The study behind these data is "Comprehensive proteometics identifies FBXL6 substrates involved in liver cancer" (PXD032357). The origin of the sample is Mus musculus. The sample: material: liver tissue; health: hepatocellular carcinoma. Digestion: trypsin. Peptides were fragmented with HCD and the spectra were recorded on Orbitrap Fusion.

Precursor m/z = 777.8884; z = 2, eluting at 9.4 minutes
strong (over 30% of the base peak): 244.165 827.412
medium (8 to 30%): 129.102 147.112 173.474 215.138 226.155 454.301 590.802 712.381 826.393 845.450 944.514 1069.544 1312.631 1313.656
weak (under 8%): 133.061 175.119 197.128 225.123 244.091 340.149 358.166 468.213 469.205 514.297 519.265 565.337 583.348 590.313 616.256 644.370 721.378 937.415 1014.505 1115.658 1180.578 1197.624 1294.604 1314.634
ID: ELDQK(+114.04)DEEPLPK
Reliability: confident, 99%
Molecular formula: C66H107N17O26
Theoretical neutral mass: 1553.7573 Da
Precursor mass error: +3.2 ppm
Intensity explained: 76%
Cleavages seen: 9 of 11
Organism: Mus musculus
Precursor neutral mass: 1553.762 Da
Order not fixed by the main ion series: E1-L2, P9-L10
Ion assignments: y1-H2O = 129.102, y1 = 147.112, a2 = 215.138, b2-H2O = 225.123, y2-H2O = 226.155, int DQ = 244.091, y2 = 244.165, b3-H2O = 340.149, b3 = 358.166, y4 = 454.301, b4-H2O = 468.213, y5-H2O = 565.337, y5 = 583.348, y9-H2O(2+) = 590.313, y9-NH3(2+) = 590.802, int K(+114.04)DEE = 616.256, y6 = 712.381, y7 = 827.412, y8 = 1069.544, y9-NH3 = 1180.578, y9 = 1197.624, b10-NH3 = 1294.604, y10 = 1312.631